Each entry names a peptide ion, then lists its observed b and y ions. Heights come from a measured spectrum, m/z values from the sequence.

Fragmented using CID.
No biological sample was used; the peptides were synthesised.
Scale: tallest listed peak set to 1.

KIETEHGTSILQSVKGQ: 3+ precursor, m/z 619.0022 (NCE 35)
186.118|0.01 = b3++
204.098|0.02 = y2
216.134|0.01 = y4++
242.186|0.03 = b2
301.163|0.01 = b5++
323.680|0.02 = y6++
332.193|0.06 = y3
369.693|0.04 = b6++
371.229|0.04 = b3
380.222|0.03 = y7++
398.203|0.05 = b7++
431.261|0.07 = y4
448.727|0.05 = b8++
472.277|0.03 = b4
480.280|0.02 = y9++
492.243|0.07 = b9++
518.293|0.26 = y5
530.803|0.03 = y10++
548.785|0.15 = b10++
601.319|0.36 = b5
605.327|0.33 = b11++
627.844|0.01 = y12++
646.352|0.15 = y6
669.357|0.24 = b12++
692.365|0.01 = y13++
712.873|0.11 = b13++
738.378|0.05 = b6
742.889|0.10 = y14++
759.436|0.19 = y7
762.407|0.18 = b14++
795.400|0.02 = b7
807.410|0.21 = y15++
826.454|0.13 = b15++
854.965|1.00 = b16++
863.952|0.32 = y16++
872.520|0.05 = y8
896.447|0.02 = b8
959.552|0.04 = y9
983.479|0.01 = b9
1060.600|0.01 = y10
1096.563|0.03 = b10
1117.621|0.02 = y11
1209.647|0.02 = b11
1254.680|0.01 = y12
1337.706|0.01 = b12
1424.738|0.01 = b13
1523.806|0.01 = b14

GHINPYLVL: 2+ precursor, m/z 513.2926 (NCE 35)
195.088|0.01 = b2
211.611|0.01 = b4++
231.170|0.07 = y2
260.137|0.01 = b5++
308.172|0.01 = b3
341.669|0.01 = b6++
344.254|0.01 = y3
398.211|0.09 = b7++
422.215|0.02 = b4
447.745|1.00 = b8++
484.782|0.01 = y8++
519.267|0.01 = b5
604.370|0.02 = y5
682.331|0.02 = b6
718.413|0.01 = y6
795.415|0.20 = b7
831.497|0.01 = y7
894.483|0.10 = b8

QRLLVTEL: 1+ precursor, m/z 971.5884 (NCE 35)
285.167|0.03 = b2
362.192|0.01 = y3
398.251|0.04 = b3
461.261|0.01 = y4
511.335|0.06 = b4
574.345|0.01 = y5
610.404|0.09 = b5
687.429|0.01 = y6
711.451|0.09 = b6
840.494|1.00 = b7
843.530|0.05 = y7

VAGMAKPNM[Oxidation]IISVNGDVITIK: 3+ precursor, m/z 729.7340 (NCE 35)
228.134|0.01 = b3
260.197|0.02 = y2
279.657|0.01 = b6++
287.202|0.01 = y5++
328.183|0.04 = b7++
359.175|0.01 = b4
361.245|0.21 = y3
373.226|0.01 = y7++
385.205|0.01 = b8++
430.212|0.03 = b5
430.248|0.03 = y8++
458.723|0.11 = b9++
474.329|0.12 = y4
479.782|0.03 = y9++
515.265|0.41 = b10++
523.298|0.09 = y10++
558.307|0.09 = b6
571.807|0.36 = b11++
573.397|0.09 = y5
636.382|0.02 = y12++
655.360|0.01 = b7
688.424|0.15 = y6
709.900|0.06 = y13++
721.878|0.09 = b14++
745.445|0.44 = y7
766.921|0.02 = y14++
769.403|0.01 = b8
807.903|0.06 = b16++
815.448|0.03 = y15++
859.488|1.00 = y8
879.495|0.01 = y16++
915.014|0.34 = y17++
916.438|0.16 = b9
958.557|0.25 = y9
980.534|0.02 = y18++
1021.045|0.13 = b20++
1029.522|0.37 = b10
1044.563|0.02 = y20++
1045.589|0.51 = y10
1142.606|0.16 = b11
1158.673|0.17 = y11
1229.638|0.03 = b12
1271.757|0.01 = y12
1328.707|0.01 = b13
1418.792|0.01 = y13
1442.749|0.01 = b14
1614.798|0.01 = b16
1629.888|0.01 = y15
1713.866|0.01 = b17

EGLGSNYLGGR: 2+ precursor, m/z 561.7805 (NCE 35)
175.119|0.07 = y1
187.071|0.05 = b2
232.140|0.14 = y2
283.158|0.02 = y5++
289.162|1.00 = y3
300.155|0.09 = b3
340.180|0.04 = y6++
357.177|0.03 = b4
383.696|0.01 = y7++
402.246|0.69 = y4
412.206|0.07 = y8++
444.209|0.12 = b5
468.749|0.31 = y9++
497.259|0.07 = y10++
565.309|0.03 = y5
679.352|0.46 = y6
721.315|0.04 = b7
766.384|0.33 = y7
823.406|0.53 = y8
834.399|0.08 = b8
891.421|0.02 = b9
936.490|0.06 = y9
948.442|0.03 = b10
993.511|0.01 = y10

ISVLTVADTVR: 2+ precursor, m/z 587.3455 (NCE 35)
175.119|0.02 = y1
201.123|0.11 = b2
274.187|0.05 = y2
281.153|0.01 = y5++
300.192|0.17 = b3
330.687|0.01 = y6++
375.235|0.09 = y3
381.211|0.01 = y7++
413.276|0.20 = b4
487.287|0.10 = y9++
490.262|0.40 = y4
514.324|0.10 = b5
530.803|0.02 = y10++
561.299|0.85 = y5
613.392|0.17 = b6
660.367|0.56 = y6
684.429|0.09 = b7
761.415|1.00 = y7
799.456|0.05 = b8
874.499|0.44 = y8
900.504|0.02 = b9
973.568|0.20 = y9
999.572|0.02 = b10
1060.600|0.05 = y10